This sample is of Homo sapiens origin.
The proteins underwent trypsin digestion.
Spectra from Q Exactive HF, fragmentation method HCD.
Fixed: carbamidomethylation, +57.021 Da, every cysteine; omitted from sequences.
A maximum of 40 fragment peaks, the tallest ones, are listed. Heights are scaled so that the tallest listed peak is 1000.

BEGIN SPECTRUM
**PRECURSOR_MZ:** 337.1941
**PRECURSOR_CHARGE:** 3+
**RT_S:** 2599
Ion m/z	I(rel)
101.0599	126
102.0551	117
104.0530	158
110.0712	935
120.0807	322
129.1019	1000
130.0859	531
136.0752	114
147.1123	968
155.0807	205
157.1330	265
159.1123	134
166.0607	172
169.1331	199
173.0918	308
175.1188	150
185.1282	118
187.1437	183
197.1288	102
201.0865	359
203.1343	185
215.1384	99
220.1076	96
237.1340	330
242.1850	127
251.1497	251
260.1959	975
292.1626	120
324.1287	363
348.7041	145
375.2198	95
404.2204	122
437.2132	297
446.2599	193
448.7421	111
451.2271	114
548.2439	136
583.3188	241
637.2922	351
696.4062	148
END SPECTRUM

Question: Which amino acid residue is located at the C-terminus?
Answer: K (lysine).

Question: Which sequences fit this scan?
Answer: LAELHADLK
P(correct): 0.99

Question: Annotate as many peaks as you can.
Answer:
mz,ion
147.11,y1
260.20,y2
375.22,y3
446.26,y4
583.32,y5
292.16,y5 2+
696.41,y6
348.70,y6 2+
448.74,y8 2+
185.13,b2
129.10,y1-H2O
130.09,y1-NH3
242.19,y2-H2O
404.22,y7-H2O 2+
157.13,a2
173.09,internal AE-CO
201.09,internal AE
251.15,internal LH
324.13,internal HAD
437.21,internal LHAD
451.23,internal AELH
102.06,immonium E
110.07,immonium H

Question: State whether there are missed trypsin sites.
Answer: The peptide contains none.